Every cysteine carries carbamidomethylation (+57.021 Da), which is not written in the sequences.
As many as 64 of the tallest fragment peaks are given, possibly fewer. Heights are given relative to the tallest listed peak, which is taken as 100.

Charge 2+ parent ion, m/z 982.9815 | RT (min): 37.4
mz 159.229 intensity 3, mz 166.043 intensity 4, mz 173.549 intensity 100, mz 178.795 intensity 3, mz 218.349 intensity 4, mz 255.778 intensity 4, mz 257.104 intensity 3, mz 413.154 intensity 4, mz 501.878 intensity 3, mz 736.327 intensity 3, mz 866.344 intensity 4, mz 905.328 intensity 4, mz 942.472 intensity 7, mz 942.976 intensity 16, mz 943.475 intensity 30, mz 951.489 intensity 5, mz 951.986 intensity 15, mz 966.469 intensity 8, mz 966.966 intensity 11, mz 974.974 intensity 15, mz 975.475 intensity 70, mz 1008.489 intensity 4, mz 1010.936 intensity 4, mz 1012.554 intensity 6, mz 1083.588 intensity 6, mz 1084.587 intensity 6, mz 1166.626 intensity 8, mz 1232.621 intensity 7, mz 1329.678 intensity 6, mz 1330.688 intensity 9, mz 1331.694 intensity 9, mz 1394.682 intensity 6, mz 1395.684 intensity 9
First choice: none found
Observed mass: 1963.948 Da

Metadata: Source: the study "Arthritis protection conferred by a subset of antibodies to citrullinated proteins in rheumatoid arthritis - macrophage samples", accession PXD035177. Sample source (organism): Mus musculus. Conditions of this sample: material: macrophage protein extract; treatment: LPS stimulation overnight; dose: 500 ng/ml LPS; extract: immunoprecipitation with biotinylated monoclonal antibody. The protein sample was treated with trypsin for digestion. The spectra come from Orbitrap Fusion Lumos, and fragmentation was by HCD.